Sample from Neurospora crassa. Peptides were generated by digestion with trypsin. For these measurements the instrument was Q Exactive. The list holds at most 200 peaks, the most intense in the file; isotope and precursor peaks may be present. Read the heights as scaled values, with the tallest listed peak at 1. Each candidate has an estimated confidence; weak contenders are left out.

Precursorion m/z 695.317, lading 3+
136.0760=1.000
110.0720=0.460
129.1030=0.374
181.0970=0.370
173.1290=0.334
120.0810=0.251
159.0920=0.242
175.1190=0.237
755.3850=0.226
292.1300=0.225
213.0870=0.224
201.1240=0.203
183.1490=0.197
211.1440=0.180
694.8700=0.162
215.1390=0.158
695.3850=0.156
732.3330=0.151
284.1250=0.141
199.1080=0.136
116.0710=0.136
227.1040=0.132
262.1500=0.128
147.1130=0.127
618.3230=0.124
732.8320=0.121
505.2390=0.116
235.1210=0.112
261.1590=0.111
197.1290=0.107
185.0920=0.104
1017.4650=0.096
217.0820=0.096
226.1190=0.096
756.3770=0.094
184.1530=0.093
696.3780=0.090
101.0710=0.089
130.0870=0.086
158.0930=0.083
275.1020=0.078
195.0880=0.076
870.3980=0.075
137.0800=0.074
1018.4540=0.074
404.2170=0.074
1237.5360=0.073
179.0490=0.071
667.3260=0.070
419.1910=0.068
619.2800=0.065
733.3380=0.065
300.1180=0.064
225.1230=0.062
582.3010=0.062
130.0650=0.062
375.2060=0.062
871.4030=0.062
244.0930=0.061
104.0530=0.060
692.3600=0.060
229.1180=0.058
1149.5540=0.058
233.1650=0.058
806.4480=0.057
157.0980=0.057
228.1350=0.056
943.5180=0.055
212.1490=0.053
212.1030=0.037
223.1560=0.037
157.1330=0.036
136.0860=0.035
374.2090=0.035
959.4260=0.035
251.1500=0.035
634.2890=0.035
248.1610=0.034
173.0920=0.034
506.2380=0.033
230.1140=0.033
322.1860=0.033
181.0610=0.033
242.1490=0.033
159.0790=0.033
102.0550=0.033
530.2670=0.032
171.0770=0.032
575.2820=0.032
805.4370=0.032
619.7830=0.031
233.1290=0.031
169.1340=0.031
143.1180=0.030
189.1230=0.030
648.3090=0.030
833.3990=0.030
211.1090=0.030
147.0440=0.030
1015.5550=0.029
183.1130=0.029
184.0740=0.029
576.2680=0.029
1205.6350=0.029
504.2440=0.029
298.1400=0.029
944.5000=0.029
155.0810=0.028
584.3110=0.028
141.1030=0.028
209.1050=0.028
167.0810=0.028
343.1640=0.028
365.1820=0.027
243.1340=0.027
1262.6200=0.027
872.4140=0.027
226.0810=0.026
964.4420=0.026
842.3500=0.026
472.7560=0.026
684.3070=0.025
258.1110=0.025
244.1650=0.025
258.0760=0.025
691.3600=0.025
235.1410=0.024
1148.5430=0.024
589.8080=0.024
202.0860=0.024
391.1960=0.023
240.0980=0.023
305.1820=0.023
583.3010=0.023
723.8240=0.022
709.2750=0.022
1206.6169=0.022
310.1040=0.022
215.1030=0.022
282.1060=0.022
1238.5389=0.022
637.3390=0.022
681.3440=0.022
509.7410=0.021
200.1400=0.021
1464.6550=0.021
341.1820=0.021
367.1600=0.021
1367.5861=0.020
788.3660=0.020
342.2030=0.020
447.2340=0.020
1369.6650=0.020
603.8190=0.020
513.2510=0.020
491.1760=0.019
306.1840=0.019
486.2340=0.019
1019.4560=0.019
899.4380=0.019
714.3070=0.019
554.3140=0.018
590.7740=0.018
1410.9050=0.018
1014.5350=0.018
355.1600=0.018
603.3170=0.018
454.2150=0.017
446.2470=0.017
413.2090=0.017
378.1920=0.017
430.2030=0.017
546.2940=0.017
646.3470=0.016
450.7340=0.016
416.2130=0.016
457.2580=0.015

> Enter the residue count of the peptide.
Number of residues: 17.

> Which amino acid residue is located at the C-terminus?
Arginine (R).

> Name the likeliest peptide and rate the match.
YQTDIPEGYFDHLNESR
ID confidence: very strong

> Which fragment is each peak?
175.12 is y1, 262.15 is y2, 391.20 is y3, 505.24 is y4, 618.32 is y5, 755.39 is y6, 378.19 is y6++, 870.40 is y7, 1017.47 is y8, 590.77 is y9++, 1237.54 is y10, 619.28 is y10++, 732.33 is y12++, 292.13 is b2, 158.09 is y1-NH3, 723.82 is y12-NH3++, 275.10 is b2-NH3, 491.18 is b4-NH3, 365.18 is a3, 284.13 is internal PEG, 101.07 is immonium Q, 102.06 is immonium E, 110.07 is immonium H, 120.08 is immonium F, 136.08 is immonium Y, 137.08 is immonium Y 13C, 506.24 is y4 13C, 619.78 is y10++ 13C, 732.83 is y12++ 13C, 733.34 is y12++ 13C2, 871.40 is y7 13C, 872.41 is y7 13C2, 1238.54 is y10 13C

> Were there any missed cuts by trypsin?
It has none.

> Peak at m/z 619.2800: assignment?
m/z: 619.2800 | Ion: y10++ | Description: the last 10 residues (GYFDHLNESR), charge 2+

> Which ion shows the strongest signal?
m/z: 136.0760 | Ion: immonium Y | Description: the immonium ion of tyrosine

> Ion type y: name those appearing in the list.
y1, y2, y3, y4, y5, y6, y7, y8, y9, y10 and y12.